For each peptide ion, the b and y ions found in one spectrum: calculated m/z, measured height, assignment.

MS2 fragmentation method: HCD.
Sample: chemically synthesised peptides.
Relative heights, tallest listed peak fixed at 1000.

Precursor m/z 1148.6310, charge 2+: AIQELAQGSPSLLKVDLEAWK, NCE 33
```
    147.113[111] "y1"
    185.128[168] "b2"
    313.187[505] "b3"
    333.192[295] "y2"
    404.229[230] "y3"
    442.230[1000] "b4"
    533.272[118] "y4"
    555.314[328] "b5"
    626.351[235] "b6"
    646.356[169] "y5"
    754.409[92] "b7"
    761.383[222] "y6"
    811.431[67] "b8"
    835.959[61] "y15++"
    860.451[209] "y7"
    871.478[54] "y16++"
    882.499[62] "b17++"
    898.463[75] "b9"
    928.020[33] "y17++"
    988.546[197] "y8"
    1101.630[129] "y9"
    1214.714[49] "y10"
    1398.799[404] "y12"
    1485.831[130] "y13"
    1542.853[476] "y14"
    1650.906[58] "b16"
    1670.911[83] "y15"
    1741.948[225] "y16"
    1855.032[49] "y17"
```

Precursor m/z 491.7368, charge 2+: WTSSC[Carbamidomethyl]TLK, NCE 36
```
    147.113[451] "y1"
    260.197[319] "y2"
    288.134[59] "b2"
    361.245[374] "y3"
    375.166[27] "b3"
    462.198[76] "b4"
    521.275[200] "y4"
    608.307[461] "y5"
    695.339[1000] "y6"
    796.387[842] "y7"
```

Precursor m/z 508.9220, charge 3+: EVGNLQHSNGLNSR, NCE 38
```
    175.119[603] "y1"
    229.118[88] "b2"
    376.194[220] "y3"
    442.720[296] "y8++"
    546.299[303] "y5"
    648.824[89] "y12++"
    660.342[447] "y6"
    747.374[1000] "y7"
    884.433[810] "y8"
    1012.492[87] "y9"
```

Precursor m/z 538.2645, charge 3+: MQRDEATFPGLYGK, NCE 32
```
    147.113[37] "y1"
    204.134[83] "y2"
    266.121[5] "b4++"
    317.682[492] "y6++"
    330.642[31] "b5++"
    366.161[31] "b6++"
    367.198[185] "y3"
    391.216[44] "y7++"
    416.207[18] "b3"
    416.685[29] "b7++"
    480.282[60] "y4"
    490.219[6] "b8++"
    531.234[35] "b4"
    537.303[230] "y5"
    634.356[1000] "y6"
    660.277[110] "b5"
    677.344[22] "y12++"
    731.314[181] "b6"
    741.373[26] "y13++"
    781.424[94] "y7"
    832.362[351] "b7"
    882.472[39] "y8"
    979.430[164] "b8"
```

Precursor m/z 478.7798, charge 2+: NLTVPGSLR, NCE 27
```
    175.119[17] "y1"
    228.134[331] "b2"
    265.158[98] "y5++"
    288.203[4] "y2"
    314.692[15] "y6++"
    329.182[106] "b3"
    365.216[12] "y7++"
    421.758[5] "y8++"
    428.250[10] "b4"
    432.257[19] "y4"
    529.309[1000] "y5"
    628.378[268] "y6"
    729.425[894] "y7"
    842.509[7] "y8"
```

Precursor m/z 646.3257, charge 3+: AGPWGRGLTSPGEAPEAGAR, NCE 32
```
    129.066[10] "b2"
    175.119[51] "y1"
    226.119[70] "b3"
    300.659[346] "y6++"
    303.178[35] "y3"
    336.177[36] "y7++"
    374.215[158] "y4"
    412.198[12] "b4"
    448.741[8] "b9++"
    477.736[375] "y10++"
    492.257[14] "b10++"
    503.257[92] "y5"
    521.252[49] "y11++"
    569.294[34] "b12++"
    600.310[1000] "y6"
    625.320[31] "b6"
    633.815[55] "b13++"
    669.333[13] "b14++"
    671.347[291] "y7"
    682.342[12] "b7"
    734.879[10] "y15++"
    763.390[120] "y16++"
    795.426[62] "b8"
    800.390[113] "y8"
    856.429[108] "y17++"
    857.411[341] "y9"
    896.474[101] "b9"
    904.956[27] "y18++"
    954.464[242] "y10"
    983.506[355] "b10"
    1041.496[41] "y11"
    1137.580[32] "b12"
    1266.623[47] "b13"
    1337.660[43] "b14"
```